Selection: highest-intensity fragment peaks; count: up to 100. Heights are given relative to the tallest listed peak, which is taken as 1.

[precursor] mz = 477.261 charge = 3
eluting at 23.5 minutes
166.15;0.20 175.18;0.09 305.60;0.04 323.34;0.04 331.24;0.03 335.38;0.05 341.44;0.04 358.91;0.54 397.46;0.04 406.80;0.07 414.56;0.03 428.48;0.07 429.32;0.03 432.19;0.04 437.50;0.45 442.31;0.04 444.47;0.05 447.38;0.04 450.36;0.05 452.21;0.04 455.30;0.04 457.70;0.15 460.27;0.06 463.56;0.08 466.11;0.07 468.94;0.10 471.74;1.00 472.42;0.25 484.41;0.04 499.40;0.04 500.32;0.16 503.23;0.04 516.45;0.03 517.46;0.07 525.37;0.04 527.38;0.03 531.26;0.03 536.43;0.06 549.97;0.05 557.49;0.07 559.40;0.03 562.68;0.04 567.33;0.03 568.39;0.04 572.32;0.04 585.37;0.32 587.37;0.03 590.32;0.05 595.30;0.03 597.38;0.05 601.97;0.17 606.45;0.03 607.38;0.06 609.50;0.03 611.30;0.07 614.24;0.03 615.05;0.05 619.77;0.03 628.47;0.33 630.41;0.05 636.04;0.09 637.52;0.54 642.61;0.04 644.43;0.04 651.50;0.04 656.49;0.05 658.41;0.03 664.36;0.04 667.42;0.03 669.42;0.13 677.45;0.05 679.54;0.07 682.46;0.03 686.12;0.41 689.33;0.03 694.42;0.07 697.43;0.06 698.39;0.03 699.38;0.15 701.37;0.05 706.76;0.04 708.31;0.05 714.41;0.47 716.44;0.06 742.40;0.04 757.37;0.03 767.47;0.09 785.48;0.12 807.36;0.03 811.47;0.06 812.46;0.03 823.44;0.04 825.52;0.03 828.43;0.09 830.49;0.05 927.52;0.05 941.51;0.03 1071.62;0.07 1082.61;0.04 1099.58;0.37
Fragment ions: y1 +R (175.18), y2 2+ +R (166.15), y3 +E (460.27), y6 +AQG (716.44), y6 2+ (358.91), y9 +ILE (1071.62), y10 2+ +M (601.97), y11 2+ +A (637.52), b4 (472.42), b5 +L (585.37), b6 +E (714.41), b7 +A (785.48), b8 2+ +Q (457.70), b10 +GE (1099.58), b11 2+ +R (628.47), y3-H2O (442.31), y4-NH3 (500.32), y6-NH3 (699.38), y7-NH3 (828.43), b4-NH3 (455.30), b5-H2O (567.33), b5-NH3 (568.39), b7-H2O (767.47)
Possible peptides:
1. RAMILEAQGERR (almost certain)
PTMs: none
Calculated mass: 1428.7620 Da
Intensity explained: 45%
Bond coverage: 11 of 11
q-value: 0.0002
Observed mass: 1428.761 Da
Order not fixed by the main ion series: none

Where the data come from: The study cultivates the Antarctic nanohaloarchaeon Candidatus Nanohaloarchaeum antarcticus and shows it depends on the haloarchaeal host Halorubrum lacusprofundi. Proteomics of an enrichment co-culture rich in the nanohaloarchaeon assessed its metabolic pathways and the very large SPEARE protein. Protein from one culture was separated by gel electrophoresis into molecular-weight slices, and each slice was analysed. Cell pellet bead-beaten in RIPA buffer; proteins separated on 3-8% Tris-acetate gel, silver-stained, sliced by size range, reduced, alkylated, trypsin-digested in gel; nanoLC-MS/MS on Orbitrap Fusion Lumos. Sample details: run type: fraction series; organism: Candidatus Nanohaloarchaeum antarcticus with Halorubrum lacusprofundi (enrichment co-culture); material: cells (whole cell protein extract); extract: SDS-PAGE gel slice, in-gel trypsin digest; fraction: gel slice below 52 kDa. Peptides were generated by digestion with trypsin. Data acquired on Orbitrap Fusion Lumos. Expect fragment mass errors of up to 0.5 m/z.